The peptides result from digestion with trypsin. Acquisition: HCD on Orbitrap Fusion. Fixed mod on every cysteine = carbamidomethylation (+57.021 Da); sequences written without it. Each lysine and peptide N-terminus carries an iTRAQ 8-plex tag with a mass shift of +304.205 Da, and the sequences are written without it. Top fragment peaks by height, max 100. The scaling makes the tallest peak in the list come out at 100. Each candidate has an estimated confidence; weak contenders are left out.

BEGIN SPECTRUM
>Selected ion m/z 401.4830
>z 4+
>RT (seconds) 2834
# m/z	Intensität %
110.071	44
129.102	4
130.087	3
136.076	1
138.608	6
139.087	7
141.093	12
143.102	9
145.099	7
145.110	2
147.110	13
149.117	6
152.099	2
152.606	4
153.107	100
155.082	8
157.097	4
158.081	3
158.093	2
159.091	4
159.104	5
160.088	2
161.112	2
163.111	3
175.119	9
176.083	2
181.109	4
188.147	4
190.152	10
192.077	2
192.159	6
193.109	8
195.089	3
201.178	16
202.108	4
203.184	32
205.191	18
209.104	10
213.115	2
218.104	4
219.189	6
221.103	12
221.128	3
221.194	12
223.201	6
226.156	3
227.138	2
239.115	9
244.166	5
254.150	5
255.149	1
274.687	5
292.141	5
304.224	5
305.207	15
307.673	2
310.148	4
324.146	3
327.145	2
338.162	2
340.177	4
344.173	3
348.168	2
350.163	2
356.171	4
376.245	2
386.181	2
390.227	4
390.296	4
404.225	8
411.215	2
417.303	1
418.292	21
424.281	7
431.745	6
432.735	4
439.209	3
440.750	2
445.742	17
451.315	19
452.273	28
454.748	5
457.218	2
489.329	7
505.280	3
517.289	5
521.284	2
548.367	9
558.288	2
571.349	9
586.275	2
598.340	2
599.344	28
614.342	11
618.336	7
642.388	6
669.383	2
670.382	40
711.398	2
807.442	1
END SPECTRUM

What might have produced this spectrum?
FFAHTFPK
Posterior probability: 0.99

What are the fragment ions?
110.071,H immonium
274.687,y2^2
292.141,internal AHT-18
310.148,internal AHT
356.171,internal FAH
386.181,internal HTF
390.227,y4-17^2
404.225,b4^2
424.281,a1
445.742,b5-18^2
451.315,y1
452.273,b1
454.748,b5^2
457.218,internal FAHT
548.367,y2
571.349,a2
599.344,b2
642.388,a3
670.382,b3
807.442,b4